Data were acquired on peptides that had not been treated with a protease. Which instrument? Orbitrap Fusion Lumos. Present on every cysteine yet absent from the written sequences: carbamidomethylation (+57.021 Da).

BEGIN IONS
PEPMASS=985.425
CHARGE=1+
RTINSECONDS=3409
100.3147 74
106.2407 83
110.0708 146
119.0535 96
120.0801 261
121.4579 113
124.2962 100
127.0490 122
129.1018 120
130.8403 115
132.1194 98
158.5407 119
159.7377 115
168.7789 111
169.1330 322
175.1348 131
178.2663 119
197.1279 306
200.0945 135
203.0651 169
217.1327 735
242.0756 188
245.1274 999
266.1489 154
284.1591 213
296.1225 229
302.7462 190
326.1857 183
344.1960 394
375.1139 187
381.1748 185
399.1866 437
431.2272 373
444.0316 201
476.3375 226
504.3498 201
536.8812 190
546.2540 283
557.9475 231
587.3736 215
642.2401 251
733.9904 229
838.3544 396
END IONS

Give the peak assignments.
296.1225: y_2 +NY, 642.2401: y_6, 838.3544: y_8 +PV, 245.1274: b_2 +FP, 344.1960: b_3 +V, 431.2272: b_4 +S, 546.2540: b_5 +D, 217.1327: a_2, 169.1330: internal-PV-CO, 197.1279: internal-PV, 203.0651: internal-SD, 266.1489: internal-PVS-H2O, 284.1591: internal-PVS, 399.1866: internal-PVSD, 120.0801: immonium F

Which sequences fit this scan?
1) FPVSDGSNY	very high, 99%